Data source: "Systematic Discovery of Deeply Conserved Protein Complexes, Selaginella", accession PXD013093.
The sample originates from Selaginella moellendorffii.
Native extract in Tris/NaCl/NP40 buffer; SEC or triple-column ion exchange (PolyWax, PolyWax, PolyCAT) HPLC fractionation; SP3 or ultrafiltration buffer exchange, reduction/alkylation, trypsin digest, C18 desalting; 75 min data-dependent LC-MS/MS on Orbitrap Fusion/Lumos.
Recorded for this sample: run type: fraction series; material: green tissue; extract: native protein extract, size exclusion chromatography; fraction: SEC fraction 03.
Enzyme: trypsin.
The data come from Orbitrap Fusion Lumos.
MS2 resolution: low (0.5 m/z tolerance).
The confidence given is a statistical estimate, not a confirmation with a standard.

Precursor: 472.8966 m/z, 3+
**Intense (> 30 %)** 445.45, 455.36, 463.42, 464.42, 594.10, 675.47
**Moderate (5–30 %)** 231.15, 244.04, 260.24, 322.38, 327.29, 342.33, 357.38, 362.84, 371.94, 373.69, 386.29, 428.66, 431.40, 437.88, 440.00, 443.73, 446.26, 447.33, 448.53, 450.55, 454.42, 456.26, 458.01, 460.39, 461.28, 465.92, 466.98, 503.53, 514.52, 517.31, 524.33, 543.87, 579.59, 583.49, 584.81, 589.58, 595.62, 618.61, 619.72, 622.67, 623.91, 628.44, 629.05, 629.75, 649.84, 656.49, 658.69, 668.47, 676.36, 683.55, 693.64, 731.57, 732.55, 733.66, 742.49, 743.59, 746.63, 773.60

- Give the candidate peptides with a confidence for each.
  TEVHGFAGDDQLK
Match confidence: secure, 99%
Other candidates: none in contention

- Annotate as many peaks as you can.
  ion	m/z
y11++	594.10
y6	675.47
y12++	658.69
y7	746.63
b9++	458.01
b11++	579.59
y6 M+1	676.36
y5	618.61
y4	503.53
y2	260.24
b7++	371.94
b5	524.33
b2	231.15
b7	742.49

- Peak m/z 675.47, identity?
  At m/z 675.47: y6, corresponding to the last 6 residues (GDDQLK), charge 1+.

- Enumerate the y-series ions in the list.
  y2, y4, y5, y6, y7, y11 and y12.